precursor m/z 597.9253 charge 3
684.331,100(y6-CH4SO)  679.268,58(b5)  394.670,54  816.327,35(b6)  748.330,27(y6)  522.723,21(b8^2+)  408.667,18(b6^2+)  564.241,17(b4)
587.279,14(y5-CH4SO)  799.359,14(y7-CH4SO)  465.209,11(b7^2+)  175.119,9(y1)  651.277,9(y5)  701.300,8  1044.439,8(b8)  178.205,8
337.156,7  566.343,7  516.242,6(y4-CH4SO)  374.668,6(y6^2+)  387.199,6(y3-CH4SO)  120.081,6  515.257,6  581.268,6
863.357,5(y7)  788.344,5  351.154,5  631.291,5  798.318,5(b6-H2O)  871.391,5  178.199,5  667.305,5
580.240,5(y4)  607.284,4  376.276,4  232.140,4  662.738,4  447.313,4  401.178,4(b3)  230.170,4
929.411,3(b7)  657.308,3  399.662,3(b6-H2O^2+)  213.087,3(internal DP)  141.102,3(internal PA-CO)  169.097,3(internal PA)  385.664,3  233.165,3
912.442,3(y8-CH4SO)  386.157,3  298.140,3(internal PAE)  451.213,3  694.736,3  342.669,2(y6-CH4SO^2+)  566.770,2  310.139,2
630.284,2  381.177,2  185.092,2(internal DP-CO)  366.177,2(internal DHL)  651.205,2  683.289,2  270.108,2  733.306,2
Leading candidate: DERYDHLDPAEM(+15.99)ER, probability 0.99
Mods: oxidation on M12
Formula: C73H110N22O29S
Explained intensity: 68%
Bonds covered: 9 of 13
Source protein: Heat shock 70 kDa protein 4L (Hspa4l, P48722)
Protein positions: 723-736
Species: Mus musculus
Residues the ladder does not order: D1-R3, E11-E13

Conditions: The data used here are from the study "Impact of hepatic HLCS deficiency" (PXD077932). Organism of origin: Mus musculus. The sample: run type: fraction series; material: liver; genotype: Hlcs floxed; time: 24 h fasted; tmt mix: eGFP-injected control and iCre-injected Hlcs liver knockout; fraction: 14. Digestion: trypsin. Fragmentation by HCD; spectra measured on Orbitrap Fusion Lumos.